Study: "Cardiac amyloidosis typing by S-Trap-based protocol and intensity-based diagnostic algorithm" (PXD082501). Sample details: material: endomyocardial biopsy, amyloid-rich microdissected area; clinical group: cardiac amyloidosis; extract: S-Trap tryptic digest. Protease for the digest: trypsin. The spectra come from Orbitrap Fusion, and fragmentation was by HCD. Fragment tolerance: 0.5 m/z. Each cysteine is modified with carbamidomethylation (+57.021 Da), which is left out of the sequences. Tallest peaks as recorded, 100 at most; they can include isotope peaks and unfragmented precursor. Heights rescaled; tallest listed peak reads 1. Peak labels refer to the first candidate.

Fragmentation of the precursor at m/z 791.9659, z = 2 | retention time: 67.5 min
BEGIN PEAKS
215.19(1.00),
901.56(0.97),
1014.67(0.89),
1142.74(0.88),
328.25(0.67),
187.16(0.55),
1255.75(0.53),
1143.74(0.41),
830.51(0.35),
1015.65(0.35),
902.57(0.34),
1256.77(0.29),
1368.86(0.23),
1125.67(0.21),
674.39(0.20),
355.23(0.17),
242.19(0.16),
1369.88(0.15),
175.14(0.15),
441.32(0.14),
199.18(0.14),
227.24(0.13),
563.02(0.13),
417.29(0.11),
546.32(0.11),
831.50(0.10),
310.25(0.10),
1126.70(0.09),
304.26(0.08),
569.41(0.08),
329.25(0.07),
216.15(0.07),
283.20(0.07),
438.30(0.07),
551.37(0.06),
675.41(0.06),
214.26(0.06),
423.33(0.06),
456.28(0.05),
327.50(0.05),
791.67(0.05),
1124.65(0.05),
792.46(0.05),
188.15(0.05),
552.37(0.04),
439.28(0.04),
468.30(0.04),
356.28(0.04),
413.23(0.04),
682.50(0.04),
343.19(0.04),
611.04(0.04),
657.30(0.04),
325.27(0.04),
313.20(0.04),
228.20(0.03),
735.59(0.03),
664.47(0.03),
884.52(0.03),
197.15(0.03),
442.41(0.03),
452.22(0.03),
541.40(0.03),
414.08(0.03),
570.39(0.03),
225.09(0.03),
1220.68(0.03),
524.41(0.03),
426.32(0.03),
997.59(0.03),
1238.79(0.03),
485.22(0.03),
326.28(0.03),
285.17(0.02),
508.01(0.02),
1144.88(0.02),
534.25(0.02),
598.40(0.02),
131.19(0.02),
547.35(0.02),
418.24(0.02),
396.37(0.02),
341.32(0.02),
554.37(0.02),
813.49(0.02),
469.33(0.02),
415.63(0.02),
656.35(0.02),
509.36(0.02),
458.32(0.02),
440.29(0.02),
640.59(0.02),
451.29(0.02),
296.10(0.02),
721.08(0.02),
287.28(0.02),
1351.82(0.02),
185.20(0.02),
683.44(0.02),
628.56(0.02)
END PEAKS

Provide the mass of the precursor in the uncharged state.
1581.917 Da, the result of (m/z minus 1.00728) times 2.

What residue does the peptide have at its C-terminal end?
Arginine (R).

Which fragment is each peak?
175.14 y1, 304.26 y2, 417.29 y3, 546.32 y4, 674.39 y5, 830.51 y6, 901.56 y7, 1014.67 y8, 508.01 y8++, 1142.74 y9, 1255.75 y10, 1368.86 y11, 215.19 b2, 328.25 b3, 441.32 b4, 569.41 b5, 682.50 b6, 657.30 y5-NH3, 884.52 y7-NH3, 997.59 y8-NH3, 1124.65 y9-H2O, 1125.67 y9-NH3, 563.02 y9-H2O++, 1238.79 y10-NH3, 197.15 b2-H2O, 310.25 b3-H2O, 423.33 b4-H2O, 551.37 b5-H2O, 664.47 b6-H2O, 735.59 b7-H2O, 187.16 a2, 541.40 a5, 418.24 y3 M+1, 442.41 b4 M+1, 547.35 y4 M+1, 570.39 b5 M+1, 675.41 y5 M+1, 683.44 b6 M+1, 831.50 y6 M+1, 902.57 y7 M+1, 1015.65 y8 M+1, 1126.70 y9-NH3 M+1, 1143.74 y9 M+1, 1256.77 y10 M+1, 1369.88 y11 M+1

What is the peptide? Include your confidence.
TLLLQIAK[Formyl]QELER
Chance of being right: 90%

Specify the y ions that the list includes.
y1, y2, y3, y4, y5, y6, y7, y8, y9, y10 and y11.

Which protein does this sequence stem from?
Troponin I, cardiac muscle (TNNI3, P19429), residues 51 to 63.

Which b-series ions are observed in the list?
b2, b3, b4, b5 and b6.